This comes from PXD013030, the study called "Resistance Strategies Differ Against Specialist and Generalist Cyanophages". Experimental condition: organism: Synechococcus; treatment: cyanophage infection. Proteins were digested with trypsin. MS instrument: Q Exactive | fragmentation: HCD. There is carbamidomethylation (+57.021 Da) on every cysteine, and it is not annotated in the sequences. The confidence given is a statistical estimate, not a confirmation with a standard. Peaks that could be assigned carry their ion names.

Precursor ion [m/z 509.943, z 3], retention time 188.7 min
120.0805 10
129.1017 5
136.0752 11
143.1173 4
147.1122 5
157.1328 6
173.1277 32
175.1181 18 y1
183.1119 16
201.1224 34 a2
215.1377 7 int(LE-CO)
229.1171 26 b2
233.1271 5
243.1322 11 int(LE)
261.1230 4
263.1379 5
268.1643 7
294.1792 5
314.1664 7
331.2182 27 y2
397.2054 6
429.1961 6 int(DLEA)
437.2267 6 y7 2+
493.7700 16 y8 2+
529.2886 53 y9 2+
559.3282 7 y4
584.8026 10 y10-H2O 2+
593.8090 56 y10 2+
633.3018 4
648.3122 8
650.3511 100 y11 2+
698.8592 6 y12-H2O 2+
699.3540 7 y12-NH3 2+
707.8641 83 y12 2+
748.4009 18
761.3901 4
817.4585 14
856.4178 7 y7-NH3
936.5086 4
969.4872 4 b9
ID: LDLEAIQADLDRR (prob. 99%)
Mods: none | Elemental formula: C64H110N20O23 | Monoisotopic mass: 1526.8053 Da | Matched intensity: 73% | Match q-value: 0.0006 | Precursor neutral mass: 1526.807 Da